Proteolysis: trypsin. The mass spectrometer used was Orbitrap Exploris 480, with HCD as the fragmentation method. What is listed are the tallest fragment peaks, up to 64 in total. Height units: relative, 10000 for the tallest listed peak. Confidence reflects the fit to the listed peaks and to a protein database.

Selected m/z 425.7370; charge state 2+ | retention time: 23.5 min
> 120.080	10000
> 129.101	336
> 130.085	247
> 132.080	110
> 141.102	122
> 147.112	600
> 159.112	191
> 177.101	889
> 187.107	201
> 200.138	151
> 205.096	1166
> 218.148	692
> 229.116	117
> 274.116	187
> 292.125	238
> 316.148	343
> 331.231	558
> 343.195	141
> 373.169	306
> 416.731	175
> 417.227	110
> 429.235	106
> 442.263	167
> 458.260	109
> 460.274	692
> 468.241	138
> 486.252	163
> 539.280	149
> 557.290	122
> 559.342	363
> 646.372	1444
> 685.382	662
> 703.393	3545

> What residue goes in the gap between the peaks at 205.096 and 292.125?
Delta = 87.029; match: serine (S) (residue mass 87.032).

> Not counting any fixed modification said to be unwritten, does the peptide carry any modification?
The answer is no.

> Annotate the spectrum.
y1+ +K = 147.112, y2+ +A = 218.148, y3+ +L = 331.231, y4+ +E = 460.274, y5+ +V = 559.342, y6+ +S = 646.372, y7+ +G = 703.393, b2+ +FG = 205.096, b3+ +S = 292.125, y1-H2O+ = 129.101, y1-NH3+ = 130.085, y2-H2O+ = 200.138, y4-H2O+ = 442.263, y7-H2O+ = 685.382, y7-H2O++ = 343.195, b3-H2O+ = 274.116, a2+ = 177.101, p-H2O++ = 416.731, internal SV-CO = 159.112, internal SV = 187.107, internal VE = 229.116, internal SVE = 316.148, internal GSVE = 373.169, internal SVEL = 429.235, immonium F = 120.080

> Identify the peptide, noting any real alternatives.
  FGSVELAK, 99%

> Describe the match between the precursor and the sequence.
The expected m/z is 425.7371, making the error -0.2 ppm.

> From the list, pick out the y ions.
y1, y2, y3, y4, y5, y6 and y7.

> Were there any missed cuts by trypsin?
Zero.